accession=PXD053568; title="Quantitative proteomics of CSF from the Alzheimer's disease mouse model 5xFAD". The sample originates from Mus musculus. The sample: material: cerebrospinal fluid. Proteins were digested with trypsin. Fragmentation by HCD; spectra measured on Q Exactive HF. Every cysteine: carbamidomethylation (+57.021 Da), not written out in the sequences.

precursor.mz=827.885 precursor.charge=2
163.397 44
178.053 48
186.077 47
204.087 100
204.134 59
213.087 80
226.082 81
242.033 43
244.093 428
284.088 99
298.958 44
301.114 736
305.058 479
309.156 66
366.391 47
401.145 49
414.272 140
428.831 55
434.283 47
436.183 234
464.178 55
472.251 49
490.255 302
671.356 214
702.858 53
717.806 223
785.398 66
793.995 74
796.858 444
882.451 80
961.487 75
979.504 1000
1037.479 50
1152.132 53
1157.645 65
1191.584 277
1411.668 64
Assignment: DQGYPDPPNPCPLGK
Match probability: 99%
Also possible: n/a
Modifications: only the fixed ones; Elemental formula: C72H107N19O24S; Theoretical neutral mass: 1653.7457 Da; Share of listed intensity explained: 66%; Bond coverage: 9 of 14; Taxon: Mus musculus; Cleavage: one end was not made by the enzyme; Order taken from the database: D1-Q2, P5-D6, P10-C11, P12-L13, G14-K15
Peak annotations: 204.134: y2, 414.272: y4, 671.356: y6, 785.398: y7, 882.451: y8, 979.504: y9, 490.255: y9(2+), 1191.584: y11, 1411.668: y13, 244.093: b2, 301.114: b3, 464.178: b4, 226.082: b2-18, 284.088: b3-17, 436.183: a4, 213.087: int PD, 309.156: int PPN